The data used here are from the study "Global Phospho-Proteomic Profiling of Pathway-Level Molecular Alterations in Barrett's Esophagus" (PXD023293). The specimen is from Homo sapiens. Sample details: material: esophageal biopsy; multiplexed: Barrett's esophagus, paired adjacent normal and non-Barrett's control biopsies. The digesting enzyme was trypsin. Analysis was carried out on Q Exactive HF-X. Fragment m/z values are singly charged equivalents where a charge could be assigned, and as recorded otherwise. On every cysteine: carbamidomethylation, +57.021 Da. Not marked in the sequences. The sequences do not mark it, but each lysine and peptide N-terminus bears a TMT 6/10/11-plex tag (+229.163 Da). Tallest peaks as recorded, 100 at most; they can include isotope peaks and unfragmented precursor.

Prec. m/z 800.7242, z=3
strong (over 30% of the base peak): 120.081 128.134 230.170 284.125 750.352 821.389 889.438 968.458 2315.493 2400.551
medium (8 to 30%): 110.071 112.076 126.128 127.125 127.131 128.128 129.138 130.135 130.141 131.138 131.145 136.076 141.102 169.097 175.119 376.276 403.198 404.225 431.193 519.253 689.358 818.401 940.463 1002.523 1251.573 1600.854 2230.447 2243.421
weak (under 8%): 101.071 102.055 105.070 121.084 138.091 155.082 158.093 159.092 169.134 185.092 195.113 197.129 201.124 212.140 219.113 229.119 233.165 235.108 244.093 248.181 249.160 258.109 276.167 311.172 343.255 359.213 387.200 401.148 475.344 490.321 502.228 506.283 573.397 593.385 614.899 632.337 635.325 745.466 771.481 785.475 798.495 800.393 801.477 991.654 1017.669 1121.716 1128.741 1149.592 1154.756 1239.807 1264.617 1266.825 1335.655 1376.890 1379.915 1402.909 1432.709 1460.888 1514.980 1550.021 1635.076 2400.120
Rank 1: EFEDAFPADFIAEGIDQTR
Match confidence: 99%
Also possible: none
Molecular formula: C105[13C]4H159N24[15N]O36; Backbone bonds with an ion: 18 of 18; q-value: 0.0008; From protein: Isoleucine--tRNA ligase, cytoplasmic (IARS1, P41252); Location: 547-565; Taxon: Homo sapiens; Measured neutral mass: 2399.151 Da; Order not fixed by the main ion series: none
Fragment annotation: 101.071: imm(Q), 102.055: imm(E), 120.081: imm(F), 121.084: imm(F) iso1, 126.128: reporter, 127.125: reporter, 127.131: reporter, 128.128: reporter, 128.134: reporter, 129.138: reporter, 130.135: reporter, 130.141: reporter, 131.138: reporter, 131.145: reporter, 141.102: int. PA-CO, 158.093: y1-NH3, 169.097: int. PA, 175.119: y1, 201.124: int. ID-CO, 219.113: int. AF, 229.119: int. ID, 230.170: cleaved tag, 244.093: int. DQ, 258.109: int. AEG, 276.167: y2, 284.125: int. PAD, 359.213: b1, 387.200: y3-NH3, 404.225: y3, 431.193: int. DAFP, 502.228: y4-NH3, 506.283: b2, 519.253: y4, 632.337: y5, 635.325: b3, 689.358: y6, 750.352: b4, 818.401: y7, 821.389: b5, 889.438: y8, 940.463: a6, 968.458: b6, 1002.523: y9, 1149.592: y10, 1251.573: b9, 1264.617: y11, 1335.655: y12, 1432.709: y13